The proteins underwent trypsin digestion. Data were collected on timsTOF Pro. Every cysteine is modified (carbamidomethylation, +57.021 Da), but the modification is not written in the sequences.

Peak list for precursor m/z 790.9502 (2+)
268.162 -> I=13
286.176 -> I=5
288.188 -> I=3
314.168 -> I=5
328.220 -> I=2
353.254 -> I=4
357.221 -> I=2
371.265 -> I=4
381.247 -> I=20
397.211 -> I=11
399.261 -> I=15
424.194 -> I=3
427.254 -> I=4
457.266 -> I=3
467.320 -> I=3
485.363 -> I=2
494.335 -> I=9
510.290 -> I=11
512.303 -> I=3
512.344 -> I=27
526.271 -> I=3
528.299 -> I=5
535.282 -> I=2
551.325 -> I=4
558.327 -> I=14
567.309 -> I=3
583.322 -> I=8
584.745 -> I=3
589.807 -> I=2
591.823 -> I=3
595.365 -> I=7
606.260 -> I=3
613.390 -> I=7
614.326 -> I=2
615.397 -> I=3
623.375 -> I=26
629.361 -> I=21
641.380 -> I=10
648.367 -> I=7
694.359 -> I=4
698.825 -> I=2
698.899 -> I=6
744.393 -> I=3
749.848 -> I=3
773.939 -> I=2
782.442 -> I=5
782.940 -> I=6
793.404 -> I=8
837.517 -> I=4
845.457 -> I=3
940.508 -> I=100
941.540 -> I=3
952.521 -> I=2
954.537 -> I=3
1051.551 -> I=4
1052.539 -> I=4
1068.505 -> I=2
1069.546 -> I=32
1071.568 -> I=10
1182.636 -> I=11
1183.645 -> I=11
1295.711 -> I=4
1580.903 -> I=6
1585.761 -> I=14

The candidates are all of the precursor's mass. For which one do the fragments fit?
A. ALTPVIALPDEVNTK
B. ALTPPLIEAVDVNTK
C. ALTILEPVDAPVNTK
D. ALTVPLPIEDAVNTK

C - ALTILEPVDAPVNTK. Matched ions (b and y): 4 for A, 4 for B, 17 for C and 4 for D.

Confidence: firm
Peak annotations:
* 268.16 = b3-18
* 286.18 = b3
* 371.27 = a4
* 381.25 = b4-18
* 399.26 = b4
* 457.27 = int(TILE)
* 494.34 = b5-18
* 512.34 = b5
* 526.27 = y10-18^2
* 535.28 = y10^2
* 558.33 = y5
* 591.82 = y11^2
* 613.39 = a6
* 623.38 = b6-18
* 629.36 = y6
* 641.38 = b6
* 648.37 = y12^2
* 698.90 = y13^2
* 744.39 = y7
* 782.44 = prec-17^2
* 782.94 = prec-17^2 isotope
* 837.52 = b8
* 940.51 = y9
* 952.52 = b9
* 1051.55 = y10-18
* 1052.54 = y10-17
* 1069.55 = y10
* 1182.64 = y11
* 1183.65 = y11 isotope
* 1295.71 = y12